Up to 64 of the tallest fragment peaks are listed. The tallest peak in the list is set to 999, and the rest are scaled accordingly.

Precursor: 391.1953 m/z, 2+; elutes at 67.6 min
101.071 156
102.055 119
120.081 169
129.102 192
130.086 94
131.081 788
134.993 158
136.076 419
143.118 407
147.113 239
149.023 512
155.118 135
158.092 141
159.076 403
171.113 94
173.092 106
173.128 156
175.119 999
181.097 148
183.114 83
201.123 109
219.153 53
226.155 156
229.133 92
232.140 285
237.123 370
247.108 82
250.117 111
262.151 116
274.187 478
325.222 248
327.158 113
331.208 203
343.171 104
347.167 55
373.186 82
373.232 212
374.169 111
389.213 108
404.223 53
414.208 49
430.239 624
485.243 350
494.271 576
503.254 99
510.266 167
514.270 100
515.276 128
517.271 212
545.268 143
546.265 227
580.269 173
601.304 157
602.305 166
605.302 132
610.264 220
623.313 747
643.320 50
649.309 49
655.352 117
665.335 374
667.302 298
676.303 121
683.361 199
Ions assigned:
ion	m/z
y1 +R	175.119
y2 +G	232.140
y3 +V	331.208
y4 +Y	494.271
y5 +E	623.313
b2 +SA	159.076
y1-NH3	158.092
y5-H2O	605.302
a2	131.081
imm(E)	102.055
imm(Y)	136.076
Potential peptides:
1. SAEYVGR (99%)
Elemental formula: C33H52N10O12 | Monoisotopic mass: 780.3766 Da | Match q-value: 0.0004 | From protein: Elongation factor P (efp, Q9KNS1) | Residues: 180-186

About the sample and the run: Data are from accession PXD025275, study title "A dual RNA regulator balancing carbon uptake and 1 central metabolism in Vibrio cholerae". Source organism: Vibrio cholerae O1 biovar El Tor str. N16961. Co-immunoprecipitation proteomics to identify proteins binding the small protein VcdP in Vibrio cholerae. Wild-type cells carrying an empty vector control or a SPA-tagged VcdP over-expression plasmid were pulled down with anti-FLAG antibody, in three replicates each. Experimental condition: material: cell lysate immunoprecipitate; genotype: wild type with SPA-tagged vcdP over-expression plasmid; treatment: anti-FLAG pull-down; medium: LB; time: mid-log phase. Proteins were subjected to digestion with trypsin. The mass spectrometer used was Q Exactive Plus, with HCD as the fragmentation method.